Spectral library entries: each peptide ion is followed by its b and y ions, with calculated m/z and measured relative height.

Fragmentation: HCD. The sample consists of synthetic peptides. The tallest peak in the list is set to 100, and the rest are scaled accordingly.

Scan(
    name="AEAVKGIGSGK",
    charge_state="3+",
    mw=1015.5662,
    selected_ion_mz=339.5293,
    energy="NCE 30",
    peakList=[
    (147.113,15,"y1"),
    (201.087,47,"b2"),
    (204.134,25,"y2"),
    (272.124,5,"b3"),
    (291.166,19,"y3"),
    (323.698,40,"y7++"),
    (348.188,52,"y4"),
    (373.232,13,"y8++"),
    (408.751,18,"y9++"),
    (461.272,14,"y5"),
    (473.272,8,"y10++"),
    (518.293,100,"y6"),
    (646.388,73,"y7"),
    (745.457,8,"y8")
]
)

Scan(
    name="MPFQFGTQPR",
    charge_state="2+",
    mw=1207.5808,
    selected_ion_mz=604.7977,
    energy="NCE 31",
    peakList=[
    (175.119,3,"y1"),
    (229.101,13,"b2"),
    (272.172,17,"y2"),
    (376.169,27,"b3"),
    (400.230,5,"y3"),
    (417.217,1,"y7++"),
    (490.751,6,"y8++"),
    (501.278,7,"y4"),
    (504.228,12,"b4"),
    (539.277,75,"y9++"),
    (558.299,61,"y5"),
    (651.296,4,"b5"),
    (705.368,100,"y6"),
    (809.365,1,"b7"),
    (833.426,76,"y7"),
    (980.495,72,"y8"),
    (1077.548,31,"y9")
]
)

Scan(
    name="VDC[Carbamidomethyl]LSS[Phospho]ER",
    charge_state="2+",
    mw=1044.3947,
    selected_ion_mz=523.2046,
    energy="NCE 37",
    peakList=[
    (175.119,100,"y1"),
    (215.103,63,"b2"),
    (304.162,54,"y2"),
    (375.133,57,"b3"),
    (416.157,6,"y6++"),
    (471.160,8,"y3"),
    (558.192,18,"y4"),
    (671.276,24,"y5"),
    (946.334,24,"y7")
]
)

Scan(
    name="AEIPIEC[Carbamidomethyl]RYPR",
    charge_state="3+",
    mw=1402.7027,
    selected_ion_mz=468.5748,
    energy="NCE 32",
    peakList=[
    (175.119,3,"y1"),
    (201.087,20,"b2"),
    (272.172,1,"y2"),
    (376.187,8,"y5++"),
    (411.224,2,"b4"),
    (435.235,2,"y3"),
    (440.708,3,"y6++"),
    (497.250,6,"y7++"),
    (545.777,100,"y8++"),
    (602.319,24,"y9++"),
    (666.840,3,"y10++")
]
)

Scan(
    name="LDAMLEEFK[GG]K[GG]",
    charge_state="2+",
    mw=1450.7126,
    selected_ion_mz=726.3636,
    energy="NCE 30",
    peakList=[
    (229.118,59,"b2"),
    (261.156,44,"y1"),
    (300.155,100,"b3"),
    (431.196,30,"b4"),
    (503.294,50,"y2"),
    (511.269,4,"y6++"),
    (544.280,6,"b5"),
    (650.362,36,"y3"),
    (669.822,1,"y9++"),
    (673.323,5,"b6"),
    (779.405,26,"y4"),
    (802.365,2,"b7"),
    (908.447,50,"y5"),
    (949.434,2,"b8"),
    (1021.531,47,"y6"),
    (1152.572,14,"y7"),
    (1191.571,3,"b9"),
    (1223.609,8,"y8"),
    (1338.636,4,"y9")
]
)

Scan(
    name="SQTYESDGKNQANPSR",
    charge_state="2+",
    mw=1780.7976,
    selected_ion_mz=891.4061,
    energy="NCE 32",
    peakList=[
    (175.119,14,"y1"),
    (216.098,70,"b2"),
    (262.151,8,"y2"),
    (317.146,47,"b3"),
    (359.204,75,"y3"),
    (473.247,30,"y4"),
    (480.209,9,"b4"),
    (486.254,4,"y9++"),
    (544.284,22,"y5"),
    (587.284,11,"y11++"),
    (609.251,9,"b5"),
    (651.805,11,"y12++"),
    (672.342,22,"y6"),
    (733.337,40,"y13++"),
    (783.861,61,"y14++"),
    (786.385,55,"y7"),
    (811.310,5,"b7"),
    (847.890,10,"y15++"),
    (914.480,16,"y8"),
    (971.502,81,"y9"),
    (1086.529,33,"y10"),
    (1110.470,4,"b10"),
    (1173.561,100,"y11"),
    (1302.603,75,"y12"),
    (1423.608,12,"b13"),
    (1465.667,38,"y13"),
    (1566.714,36,"y14")
]
)

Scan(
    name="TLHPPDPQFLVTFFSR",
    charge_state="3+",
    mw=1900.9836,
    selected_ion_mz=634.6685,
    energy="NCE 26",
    peakList=[
    (175.119,2,"y1"),
    (262.151,5,"y2"),
    (329.171,3,"y5++"),
    (352.198,10,"b3"),
    (378.706,3,"y6++"),
    (379.695,3,"b7++"),
    (409.219,16,"y3"),
    (443.725,15,"b8++"),
    (517.259,43,"b9++"),
    (556.288,37,"y4"),
    (573.801,28,"b10++"),
    (621.338,9,"y10++"),
    (623.335,6,"b11++"),
    (657.336,100,"y5"),
    (661.330,30,"b6"),
    (673.859,5,"b12++"),
    (756.404,87,"y6"),
    (775.904,6,"y13++"),
    (869.488,36,"y7"),
    (886.442,36,"b8"),
    (1016.556,24,"y8"),
    (1033.510,32,"b9"),
    (1146.594,13,"b10"),
    (1245.663,3,"b11")
]
)

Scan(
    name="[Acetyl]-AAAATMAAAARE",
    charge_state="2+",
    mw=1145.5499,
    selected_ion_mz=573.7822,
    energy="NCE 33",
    peakList=[
    (148.060,17,"y1"),
    (185.092,96,"b2"),
    (256.129,100,"b3"),
    (304.162,10,"y2"),
    (327.166,46,"b4"),
    (375.199,14,"y3"),
    (428.214,19,"b5"),
    (446.236,27,"y4"),
    (517.273,45,"y5"),
    (588.310,77,"y6"),
    (719.350,57,"y7"),
    (820.398,76,"y8"),
    (891.435,44,"y9"),
    (962.472,10,"y10")
]
)

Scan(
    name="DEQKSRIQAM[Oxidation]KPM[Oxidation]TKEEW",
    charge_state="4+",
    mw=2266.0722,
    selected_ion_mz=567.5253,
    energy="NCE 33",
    peakList=[
    (205.097,100,"y1"),
    (245.077,55,"b2"),
    (334.140,9,"y2"),
    (372.685,9,"b6++"),
    (373.135,18,"b3"),
    (429.227,18,"b7++"),
    (468.710,23,"y7++"),
    (493.257,9,"b8++"),
    (528.775,14,"b9++"),
    (532.758,9,"y8++"),
    (589.624,55,"y14+++"),
    (602.306,14,"b15+++"),
    (606.275,23,"y9++"),
    (632.322,64,"y15+++"),
    (641.794,9,"y10++"),
    (645.320,18,"b16+++"),
    (666.340,18,"b11++"),
    (675.008,32,"y16+++"),
    (688.335,55,"b17+++"),
    (936.413,14,"y7")
]
)

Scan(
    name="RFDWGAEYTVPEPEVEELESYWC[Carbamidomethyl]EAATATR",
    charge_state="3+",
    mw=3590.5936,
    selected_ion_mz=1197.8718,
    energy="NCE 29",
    peakList=[
    (175.119,8,"y1"),
    (276.167,8,"y2"),
    (347.204,15,"y3"),
    (419.204,5,"b3"),
    (448.251,18,"y4"),
    (519.289,16,"y5"),
    (563.751,3,"b9++"),
    (590.326,12,"y6"),
    (605.283,2,"b4"),
    (662.305,3,"b5"),
    (719.368,13,"y7"),
    (733.342,6,"b6"),
    (839.381,2,"b14++"),
    (862.384,14,"b7"),
    (879.399,34,"y8"),
    (1017.958,3,"b17++"),
    (1025.448,8,"b8"),
    (1065.478,49,"y9"),
    (1070.978,8,"y18++"),
    (1074.500,2,"b18++"),
    (1126.495,13,"b9"),
    (1182.537,3,"b20++"),
    (1184.026,16,"y20++"),
    (1225.564,100,"b10"),
    (1228.542,26,"y10"),
    (1233.560,5,"y21++"),
    (1315.574,32,"y11"),
    (1444.616,21,"y12"),
    (1451.659,23,"b12"),
    (1557.700,5,"y13"),
    (1686.743,3,"y14"),
    (1815.785,3,"y15")
]
)

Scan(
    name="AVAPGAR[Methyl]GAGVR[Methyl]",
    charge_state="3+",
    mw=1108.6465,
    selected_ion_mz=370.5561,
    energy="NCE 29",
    peakList=[
    (171.113,27,"b2"),
    (189.135,11,"y1"),
    (242.150,3,"b3"),
    (357.722,3,"y7++"),
    (386.233,29,"y8++"),
    (416.262,1,"y4"),
    (434.759,82,"y9++"),
    (461.267,5,"b11++"),
    (470.278,100,"y10++"),
    (473.283,8,"y5"),
    (519.812,8,"y11++")
]
)